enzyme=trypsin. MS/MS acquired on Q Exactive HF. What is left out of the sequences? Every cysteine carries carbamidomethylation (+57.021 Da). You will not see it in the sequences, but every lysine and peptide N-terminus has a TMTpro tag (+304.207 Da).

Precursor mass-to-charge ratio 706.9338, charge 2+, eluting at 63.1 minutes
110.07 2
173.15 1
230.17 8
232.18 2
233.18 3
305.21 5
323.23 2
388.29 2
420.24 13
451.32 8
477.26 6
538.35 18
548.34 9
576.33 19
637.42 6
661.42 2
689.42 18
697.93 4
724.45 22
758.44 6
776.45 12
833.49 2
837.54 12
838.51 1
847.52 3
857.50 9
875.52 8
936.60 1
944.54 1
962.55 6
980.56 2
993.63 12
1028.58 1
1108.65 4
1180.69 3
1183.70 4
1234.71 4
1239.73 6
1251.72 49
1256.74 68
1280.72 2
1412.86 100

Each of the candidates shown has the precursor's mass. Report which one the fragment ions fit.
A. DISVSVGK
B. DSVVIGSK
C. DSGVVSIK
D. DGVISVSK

D; DGVISVSK. Count the b and y ions that match: 4 for A, 6 for B, 4 for C and 14 for D.

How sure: 99%
Explained peaks:
- cleaved tag, 305.21
- b1, 420.24
- y1, 451.32
- b2, 477.26
- y2, 538.35
- a3, 548.34
- b3, 576.33
- y3, 637.42
- a4, 661.42
- b4, 689.42
- prec-H2O^2, 697.93
- y4, 724.45
- b5-H2O, 758.44
- b5, 776.45
- y5, 837.54
- a6, 847.52
- b6-H2O, 857.50
- b6, 875.52
- y6, 936.60
- b7-H2O, 944.54
- b7, 962.55
- y7, 993.63
- prec, 1412.86